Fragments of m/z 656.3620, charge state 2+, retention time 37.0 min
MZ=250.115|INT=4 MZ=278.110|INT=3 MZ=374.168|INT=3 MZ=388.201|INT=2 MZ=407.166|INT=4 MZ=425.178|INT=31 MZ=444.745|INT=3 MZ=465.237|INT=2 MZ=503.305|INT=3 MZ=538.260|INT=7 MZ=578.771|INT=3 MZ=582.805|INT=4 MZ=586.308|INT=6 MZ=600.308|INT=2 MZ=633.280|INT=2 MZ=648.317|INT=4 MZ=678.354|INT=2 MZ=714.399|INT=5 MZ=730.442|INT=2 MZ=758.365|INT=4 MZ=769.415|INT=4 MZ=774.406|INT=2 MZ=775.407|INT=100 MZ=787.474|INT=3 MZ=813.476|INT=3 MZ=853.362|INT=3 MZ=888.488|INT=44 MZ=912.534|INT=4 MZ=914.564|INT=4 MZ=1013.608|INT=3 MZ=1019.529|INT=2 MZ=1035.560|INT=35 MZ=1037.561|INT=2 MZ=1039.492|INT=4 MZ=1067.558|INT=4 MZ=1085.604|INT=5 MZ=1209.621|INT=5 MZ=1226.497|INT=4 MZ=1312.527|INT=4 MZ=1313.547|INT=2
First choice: NWVVVKPEDIL (0.90)
Backbone bonds with an ion: 5 of 10 | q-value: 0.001 | Taxon: Periconia digitata | Neutral mass: 1310.709 Da
Assigned peaks: {"y5": 586.308, "y6 +K": 714.399, "y7 +V": 813.476, "y8 +V": 912.534, "b9": 1067.558}
Probably mixed in: NYFLPEFLNR, charge 2, m/z 656.83; its peaks: y5 678.354, y6 775.407, y7 888.488, y8 1035.560

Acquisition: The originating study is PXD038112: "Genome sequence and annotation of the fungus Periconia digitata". Organism of origin: Periconia digitata. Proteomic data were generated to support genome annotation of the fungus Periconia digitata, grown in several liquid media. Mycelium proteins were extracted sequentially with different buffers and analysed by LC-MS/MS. Sample details: strain: Y3 (CNCM I-4278); material: mycelium. For digestion, trypsin was used. Mass spectrometer: timsTOF Pro.